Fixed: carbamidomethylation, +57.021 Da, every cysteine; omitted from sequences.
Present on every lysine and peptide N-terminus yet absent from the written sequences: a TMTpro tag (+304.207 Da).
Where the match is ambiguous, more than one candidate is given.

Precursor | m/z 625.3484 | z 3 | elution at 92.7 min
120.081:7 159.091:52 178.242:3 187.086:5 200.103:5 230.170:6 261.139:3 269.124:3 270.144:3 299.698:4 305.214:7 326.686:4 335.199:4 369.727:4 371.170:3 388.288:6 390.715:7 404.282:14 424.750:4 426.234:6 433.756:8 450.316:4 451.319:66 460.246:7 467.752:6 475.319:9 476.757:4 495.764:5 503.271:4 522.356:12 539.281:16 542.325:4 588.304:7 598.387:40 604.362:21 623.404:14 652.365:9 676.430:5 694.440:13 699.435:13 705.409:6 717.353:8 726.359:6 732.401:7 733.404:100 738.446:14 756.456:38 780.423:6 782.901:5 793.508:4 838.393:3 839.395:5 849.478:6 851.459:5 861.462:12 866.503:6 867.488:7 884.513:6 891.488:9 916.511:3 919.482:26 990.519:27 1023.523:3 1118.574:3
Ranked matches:
* VAEEWAQGTFK: 99%
Modifications: only the fixed ones
Formula: C74[13C]14H134N16[15N]4O24
Calculated monoisotopic mass: 1873.0231 Da
Error: +0.1 ppm
Explained intensity: 67%
Backbone bonds with an ion: 10 of 10
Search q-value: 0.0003
Protein: Argininosuccinate lyase (ASL, P04424)
Species: Homo sapiens
Precursor neutral mass: 1873.023 Da
Matched peaks:
120.081 imm(F)
159.091 imm(W)
200.103 internal-AQ
299.698 y2++
305.214 tag ion
369.727 y4-H2O++
404.282 b1+
433.756 y5-H2O++
451.319 y1+
475.319 b2+
598.387 y2+
604.362 b3+
699.435 y3+
705.409 a4+
733.404 b4+
738.446 y4-H2O+
756.456 y4+
866.503 y5-H2O+
867.488 y5-NH3+
884.513 y5+
891.488 a5+
919.482 b5+
990.519 b6+
1118.574 b7+

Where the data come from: The origin of the sample is Homo sapiens. The digesting enzyme was trypsin. Instrument used: Orbitrap Fusion Lumos. Fragmentation used: HCD.